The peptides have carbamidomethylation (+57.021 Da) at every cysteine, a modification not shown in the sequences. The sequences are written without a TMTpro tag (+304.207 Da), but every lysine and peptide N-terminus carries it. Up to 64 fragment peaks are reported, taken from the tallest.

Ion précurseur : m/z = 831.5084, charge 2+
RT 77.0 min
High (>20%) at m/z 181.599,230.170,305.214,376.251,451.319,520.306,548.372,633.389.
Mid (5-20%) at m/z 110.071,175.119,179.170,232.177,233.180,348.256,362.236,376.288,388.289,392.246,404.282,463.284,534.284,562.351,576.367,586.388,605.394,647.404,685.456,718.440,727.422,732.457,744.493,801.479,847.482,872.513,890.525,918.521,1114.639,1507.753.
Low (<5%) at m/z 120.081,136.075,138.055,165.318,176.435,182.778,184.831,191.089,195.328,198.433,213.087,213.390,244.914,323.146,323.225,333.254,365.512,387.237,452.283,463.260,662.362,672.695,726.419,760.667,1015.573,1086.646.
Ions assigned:
y_2+: 548.37
b_4+: 633.39
whole tag: 305.21
b_3+: 520.31
y_1+: 451.32
b_7+: 918.52
a_4+: 605.39
b_2+: 463.28
b_5+: 732.46
b_1+: 362.24
b_6+: 847.48
b_9+: 1114.64
a_7+: 890.53
y_4+: 744.49
a_9+: 1086.65
b_8+: 1015.57
Putative peptide: GTGIVS[Formyl]APVPK, highly likely, 90%
Chemical formula: C63[13C]14H130N14[15N]4O21
Monoisotopic mass: 1661.0009 Da
Precursor mass error: +0.8 ppm
Share of listed intensity explained: 47%
Cleavages seen: 10 of 10
Protein match: Small ribosomal subunit protein uS5 (Rps2, P25444)
Position in protein: 201-211
Species: Mus musculus
Residues whose order the peaks leave open: none

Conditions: The sample analysed here came from Mus musculus. Sample conditions: material: liver; mixed channels: liver from 8 mouse strains (129S1/SvImJ, A/J, C57BL/6J, CAST/EiJ, NOD/ShiLtJ, NZO/HlLtJ, PWK/PhJ, WSB/EiJ). Protease for the digest: trypsin. Acquisition details: instrument Orbitrap Eclipse, fragmentation HCD.